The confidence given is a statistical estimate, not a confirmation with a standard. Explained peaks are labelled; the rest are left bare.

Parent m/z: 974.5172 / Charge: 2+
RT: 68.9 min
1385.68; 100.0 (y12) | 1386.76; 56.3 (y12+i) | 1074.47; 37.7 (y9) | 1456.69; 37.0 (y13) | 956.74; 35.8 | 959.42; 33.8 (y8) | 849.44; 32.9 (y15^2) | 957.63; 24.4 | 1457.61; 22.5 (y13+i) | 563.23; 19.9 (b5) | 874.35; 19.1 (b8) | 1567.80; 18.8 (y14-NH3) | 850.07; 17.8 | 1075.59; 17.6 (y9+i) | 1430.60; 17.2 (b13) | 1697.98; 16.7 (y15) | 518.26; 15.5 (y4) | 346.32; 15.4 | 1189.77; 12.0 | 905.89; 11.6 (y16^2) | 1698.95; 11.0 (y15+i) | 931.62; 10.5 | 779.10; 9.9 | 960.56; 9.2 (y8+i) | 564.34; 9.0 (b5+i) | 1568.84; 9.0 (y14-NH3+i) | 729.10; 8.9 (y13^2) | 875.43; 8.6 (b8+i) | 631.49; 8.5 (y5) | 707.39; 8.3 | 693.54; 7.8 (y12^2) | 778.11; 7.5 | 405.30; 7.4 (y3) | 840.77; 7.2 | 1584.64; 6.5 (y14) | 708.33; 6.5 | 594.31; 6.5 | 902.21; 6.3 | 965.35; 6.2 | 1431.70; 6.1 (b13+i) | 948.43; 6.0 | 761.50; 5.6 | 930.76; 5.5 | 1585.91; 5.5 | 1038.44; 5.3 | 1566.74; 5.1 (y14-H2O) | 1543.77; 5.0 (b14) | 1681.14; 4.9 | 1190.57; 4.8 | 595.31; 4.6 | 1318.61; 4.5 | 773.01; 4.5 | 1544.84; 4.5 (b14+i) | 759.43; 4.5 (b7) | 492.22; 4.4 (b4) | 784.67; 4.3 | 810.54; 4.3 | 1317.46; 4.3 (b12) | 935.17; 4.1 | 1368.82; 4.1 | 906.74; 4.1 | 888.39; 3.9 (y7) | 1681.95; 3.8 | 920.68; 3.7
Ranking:
1) HLLQAPVDDAQEILHSR(+6.02) (very high, 99%)
Molecular formula: C78[13C]6H136N26O27
Share of listed intensity explained: 70%
Cleavages seen: 12 of 16
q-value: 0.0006
Protein match: Protein transport protein Sec23A (Sec23a, Q01405)
Location: 683-699
Taxon: Mus musculus
Stretches of unproven order: P6-V7, Q11-E12, H15-R17

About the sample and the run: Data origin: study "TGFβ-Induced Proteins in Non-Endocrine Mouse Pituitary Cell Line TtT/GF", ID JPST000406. The material is from Mus musculus. Conditions of this sample: strain: TtT/GF; material: cultured cells; silac mix: vehicle (light) and SB431542 TGFβ receptor I inhibitor (heavy); fraction: fraction 7. Protein digestion was performed with trypsin. Spectra were acquired on LTQ Orbitrap. Fragment m/z values are accurate only to about 0.5.